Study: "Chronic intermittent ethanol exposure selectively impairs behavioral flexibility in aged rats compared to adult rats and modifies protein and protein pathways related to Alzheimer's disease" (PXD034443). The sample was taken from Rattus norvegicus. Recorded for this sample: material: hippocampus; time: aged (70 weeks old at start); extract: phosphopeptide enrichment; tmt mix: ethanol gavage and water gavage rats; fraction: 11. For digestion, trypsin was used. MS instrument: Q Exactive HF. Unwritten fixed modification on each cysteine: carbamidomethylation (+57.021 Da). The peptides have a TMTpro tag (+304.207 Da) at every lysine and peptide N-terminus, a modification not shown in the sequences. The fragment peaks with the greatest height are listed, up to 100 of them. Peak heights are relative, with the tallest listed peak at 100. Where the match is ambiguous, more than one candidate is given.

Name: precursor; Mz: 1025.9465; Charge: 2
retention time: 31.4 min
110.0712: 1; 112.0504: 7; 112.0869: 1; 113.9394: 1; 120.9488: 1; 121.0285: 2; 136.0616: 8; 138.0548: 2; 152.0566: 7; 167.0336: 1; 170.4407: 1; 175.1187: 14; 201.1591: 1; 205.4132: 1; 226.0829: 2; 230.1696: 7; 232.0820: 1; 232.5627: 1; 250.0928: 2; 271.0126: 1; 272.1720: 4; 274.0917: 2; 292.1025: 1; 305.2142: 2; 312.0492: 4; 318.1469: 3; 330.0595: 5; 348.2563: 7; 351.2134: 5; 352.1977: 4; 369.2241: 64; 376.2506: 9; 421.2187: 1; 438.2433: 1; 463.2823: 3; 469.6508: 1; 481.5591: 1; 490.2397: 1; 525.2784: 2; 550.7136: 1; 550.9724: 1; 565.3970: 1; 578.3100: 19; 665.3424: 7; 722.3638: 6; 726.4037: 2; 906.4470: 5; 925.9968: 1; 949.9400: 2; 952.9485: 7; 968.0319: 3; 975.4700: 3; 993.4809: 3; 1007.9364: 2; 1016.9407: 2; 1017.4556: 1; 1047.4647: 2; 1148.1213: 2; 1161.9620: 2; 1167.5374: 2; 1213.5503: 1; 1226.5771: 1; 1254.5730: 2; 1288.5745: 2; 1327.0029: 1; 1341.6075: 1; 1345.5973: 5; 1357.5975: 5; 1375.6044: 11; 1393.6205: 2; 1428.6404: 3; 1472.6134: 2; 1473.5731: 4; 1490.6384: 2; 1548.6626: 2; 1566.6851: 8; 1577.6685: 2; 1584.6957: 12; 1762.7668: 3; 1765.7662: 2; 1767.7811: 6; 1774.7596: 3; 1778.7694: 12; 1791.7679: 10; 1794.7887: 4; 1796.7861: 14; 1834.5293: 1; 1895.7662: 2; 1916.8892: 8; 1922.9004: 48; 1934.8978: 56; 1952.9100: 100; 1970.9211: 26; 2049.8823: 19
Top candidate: ASDSGPSSSSSSSSS[Phospho]PPR
Certainty: firm, 98%
Modifications: phosphorylation on S15 | Elemental formula: C71[13C]7H129N22[15N]2O38P | Theoretical neutral mass: 2049.8813 Da | Precursor mass error: -1.4 ppm | Explained intensity: 32% | Species: Rattus norvegicus | Neutral mass: 2049.878 Da | Residues whose order the peaks leave open: P6-S7, S14-S15
Ions assigned: 112.0869 -> imm. R-NH3, 175.1187 -> y1, 272.1720 -> y2, 305.2142 -> intact tag, 348.2563 -> a1, 351.2134 -> y3-H2O, 352.1977 -> y3-NH3, 369.2241 -> y3, 376.2506 -> b1, 438.2433 -> y4-H3PO4, 463.2823 -> b2, 525.2784 -> y5-H3PO4, 578.3100 -> b3, 665.3424 -> b4, 722.3638 -> b5, 906.4470 -> b7, 975.4700 -> b8-H2O, 993.4809 -> b8, 1016.9407 -> precursor-H2O^2, 1047.4647 -> y11-H3PO4, 1167.5374 -> b10, 1226.5771 -> a11, 1254.5730 -> b11, 1288.5745 -> y14-H3PO4, 1341.6075 -> b12, 1375.6044 -> y15-H3PO4, 1428.6404 -> b13, 1473.5731 -> y15, 1490.6384 -> y16-H3PO4, 1577.6685 -> y17-H3PO4, 1584.6957 -> b15-H3PO4